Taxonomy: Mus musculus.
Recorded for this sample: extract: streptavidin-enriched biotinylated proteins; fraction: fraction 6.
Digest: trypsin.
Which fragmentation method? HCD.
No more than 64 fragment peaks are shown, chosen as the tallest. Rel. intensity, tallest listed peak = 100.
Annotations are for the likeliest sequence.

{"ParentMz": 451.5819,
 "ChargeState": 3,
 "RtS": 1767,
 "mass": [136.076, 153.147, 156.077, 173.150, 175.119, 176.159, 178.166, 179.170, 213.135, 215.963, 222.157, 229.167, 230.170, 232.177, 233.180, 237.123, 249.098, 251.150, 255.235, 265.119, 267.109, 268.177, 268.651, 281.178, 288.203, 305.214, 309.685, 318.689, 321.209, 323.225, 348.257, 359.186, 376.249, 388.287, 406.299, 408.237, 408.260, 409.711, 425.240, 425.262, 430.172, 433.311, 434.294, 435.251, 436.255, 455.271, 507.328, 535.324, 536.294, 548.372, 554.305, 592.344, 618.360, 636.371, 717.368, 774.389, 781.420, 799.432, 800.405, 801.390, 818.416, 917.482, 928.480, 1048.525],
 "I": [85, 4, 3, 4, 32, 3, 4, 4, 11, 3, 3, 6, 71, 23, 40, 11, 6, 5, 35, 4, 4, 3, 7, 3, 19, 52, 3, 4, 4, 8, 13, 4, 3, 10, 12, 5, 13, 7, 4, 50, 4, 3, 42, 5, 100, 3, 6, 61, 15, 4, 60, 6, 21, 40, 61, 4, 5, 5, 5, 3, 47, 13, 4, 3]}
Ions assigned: y1 +R = 175.119; y2 +L = 288.203; y3 +H = 425.262; y3²⁺ = 213.135; y4 +E = 554.305; y5 +Y = 717.368; y5²⁺ = 359.186; y6 +T = 818.416; y6²⁺ = 409.711; y7 +V = 917.482; b1 +[+304.2071]-M = 436.255; b2 +V = 535.324; b3 +T = 636.371; b4 +Y = 799.432; b5 +E = 928.480; y3-NH3 = 408.237; y4-H2O = 536.294; y4-H2O²⁺ = 268.651; y6-H2O = 800.405; y6-NH3 = 801.390; b3-H2O = 618.360; b4-H2O = 781.420; a1 = 408.260; a2 = 507.328; internal TY-CO = 237.123; internal EH-H2O = 249.098; internal HL = 251.150; internal TY = 265.119; internal EH = 267.109; internal YEH = 430.172; Imm-Y = 136.076; intact tag = 305.214
Match: [+304.2071]-MVTYEHLR (99%)
Formula: C54[13C]7H98N14[15N]2O16S
Theoretical neutral mass: 1351.7243 Da
Mass error: -0.3 ppm
Intensity explained: 69%
Bonds covered: 7 of 7
Organism: Mus musculus
Stretches of unproven order: none